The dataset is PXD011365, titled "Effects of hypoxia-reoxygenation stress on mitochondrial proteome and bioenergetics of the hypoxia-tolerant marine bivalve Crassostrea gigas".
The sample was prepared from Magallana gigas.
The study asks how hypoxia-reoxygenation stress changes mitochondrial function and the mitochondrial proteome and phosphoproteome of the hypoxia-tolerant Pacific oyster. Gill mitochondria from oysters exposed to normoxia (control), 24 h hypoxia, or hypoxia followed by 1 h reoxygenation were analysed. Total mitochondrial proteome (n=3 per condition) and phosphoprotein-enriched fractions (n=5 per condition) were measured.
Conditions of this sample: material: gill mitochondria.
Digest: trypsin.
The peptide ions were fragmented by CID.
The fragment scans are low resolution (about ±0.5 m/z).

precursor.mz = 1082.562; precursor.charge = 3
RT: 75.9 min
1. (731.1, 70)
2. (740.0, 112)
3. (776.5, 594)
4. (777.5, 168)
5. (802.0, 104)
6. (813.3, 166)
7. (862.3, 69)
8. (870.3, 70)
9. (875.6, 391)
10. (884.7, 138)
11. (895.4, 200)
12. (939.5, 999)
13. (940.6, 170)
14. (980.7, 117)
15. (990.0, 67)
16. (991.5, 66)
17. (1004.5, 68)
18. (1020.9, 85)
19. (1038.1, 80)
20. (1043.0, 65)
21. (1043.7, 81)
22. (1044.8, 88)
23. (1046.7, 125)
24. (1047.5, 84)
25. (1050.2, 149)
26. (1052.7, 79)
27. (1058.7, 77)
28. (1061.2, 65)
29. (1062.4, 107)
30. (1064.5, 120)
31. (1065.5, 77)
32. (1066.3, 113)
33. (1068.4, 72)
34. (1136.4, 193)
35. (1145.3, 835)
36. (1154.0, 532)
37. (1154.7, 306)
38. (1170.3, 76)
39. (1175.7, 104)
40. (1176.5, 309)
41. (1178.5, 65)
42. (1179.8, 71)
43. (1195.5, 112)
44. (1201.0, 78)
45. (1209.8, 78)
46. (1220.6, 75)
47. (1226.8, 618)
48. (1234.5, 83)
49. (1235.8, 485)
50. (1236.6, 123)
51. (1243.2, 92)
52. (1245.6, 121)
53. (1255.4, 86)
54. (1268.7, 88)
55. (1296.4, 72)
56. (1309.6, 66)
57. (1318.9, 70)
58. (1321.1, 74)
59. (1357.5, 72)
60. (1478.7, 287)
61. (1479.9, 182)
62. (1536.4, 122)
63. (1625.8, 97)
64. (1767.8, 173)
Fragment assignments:
776.5 y(6)
939.5 y(7)
1052.7 y(8)
1268.7 y(10)
1478.7 y(12)
740.0 y(12)++
1625.8 y(13)
1176.5 y(20)++
1226.8 y(21)++
1255.4 y(22)++
895.4 b(9)
1245.6 b(13)
1767.8 b(17)
884.7 b(17)++
990.0 b(19)++
1047.5 b(20)++
1154.0 b(22)++
1235.8 b(23)++
1536.4 b(28)++
802.0 b(16)-H2O++
875.6 b(17)-H2O++
980.7 b(19)-H2O++
1038.1 b(20)-H2O++
1145.3 b(22)-H2O++
777.5 y(6) isotope
940.6 y(7) isotope
1479.9 y(12) isotope
Best candidate: ALHEAQSGTPGPVFVEFPIDTLYPYELVR, probability 0.90
Modified residues: none; Elemental formula: C152H225N35O44; Monoisotopic mass: 3244.6445 Da; Share of listed intensity explained: 67%; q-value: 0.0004; Precursor neutral mass: 3244.664 Da